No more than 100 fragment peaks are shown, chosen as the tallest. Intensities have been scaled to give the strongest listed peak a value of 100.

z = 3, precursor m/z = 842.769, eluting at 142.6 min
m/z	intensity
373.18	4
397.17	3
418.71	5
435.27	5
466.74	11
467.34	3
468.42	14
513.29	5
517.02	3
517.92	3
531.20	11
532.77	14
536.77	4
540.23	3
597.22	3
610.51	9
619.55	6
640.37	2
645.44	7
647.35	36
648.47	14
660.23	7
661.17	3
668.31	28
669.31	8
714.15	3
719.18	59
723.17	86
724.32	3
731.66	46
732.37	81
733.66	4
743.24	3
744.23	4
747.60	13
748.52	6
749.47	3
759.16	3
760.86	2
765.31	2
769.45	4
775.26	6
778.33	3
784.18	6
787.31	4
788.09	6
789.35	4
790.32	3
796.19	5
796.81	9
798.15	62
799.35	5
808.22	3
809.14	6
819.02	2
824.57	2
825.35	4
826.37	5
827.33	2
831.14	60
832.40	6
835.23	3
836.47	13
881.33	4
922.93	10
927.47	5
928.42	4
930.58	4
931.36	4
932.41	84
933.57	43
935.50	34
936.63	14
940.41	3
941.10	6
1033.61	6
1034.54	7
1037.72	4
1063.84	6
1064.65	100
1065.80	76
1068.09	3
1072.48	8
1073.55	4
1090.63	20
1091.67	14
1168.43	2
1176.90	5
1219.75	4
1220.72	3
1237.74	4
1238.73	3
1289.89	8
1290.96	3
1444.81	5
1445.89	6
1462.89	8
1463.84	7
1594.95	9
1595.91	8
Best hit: [+229.1629]-FYGAPAVEPQFGTPSTPDFLR 0.99
Modifications: a TMT 6/10/11-plex tag on the N-terminus | Theoretical neutral mass: 2525.2794 Da | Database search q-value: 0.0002 | Protein match: Uncharacterized protein (PAPYR_177, A0ABQ8UVN8) | Taxon: Paratrimastix pyriformis
Ion assignments:
435.27 → y3
466.74 → y8 2+
468.42 → b7 2+
532.77 → b8 2+
540.23 → b2
597.22 → b3
610.51 → y11-H2O 2+
619.55 → y11 2+
647.35 → y5
648.47 → y5 13C
668.31 → b4
669.31 → b4 13C
719.18 → b11 2+
732.37 → y13 2+
747.60 → b12 2+
765.31 → b5
796.81 → y14 2+
798.15 → b13 2+
836.47 → b6
932.41 → y8
933.57 → y8 13C
935.50 → b7
936.63 → b7 13C
1033.61 → y9
1064.65 → b8
1065.80 → b8 13C
1090.63 → y10
1091.67 → y10 13C
1237.74 → y11
1238.73 → y11 13C
1289.89 → b10
1290.96 → b10 13C
1594.95 → b13
1595.91 → b13 13C

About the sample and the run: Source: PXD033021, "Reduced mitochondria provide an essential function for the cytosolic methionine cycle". The sample under study is from Paratrimastix pyriformis. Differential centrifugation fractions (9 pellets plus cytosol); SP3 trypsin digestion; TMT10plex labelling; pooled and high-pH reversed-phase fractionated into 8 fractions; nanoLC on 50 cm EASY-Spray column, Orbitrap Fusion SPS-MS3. The sample: material: cells; tmt channels: differential centrifugation subcellular fractions (LOPIT). Digestion enzyme: trypsin. MS/MS on Orbitrap Fusion, fragmentation by CID. MS2 resolution: low (0.5 m/z tolerance).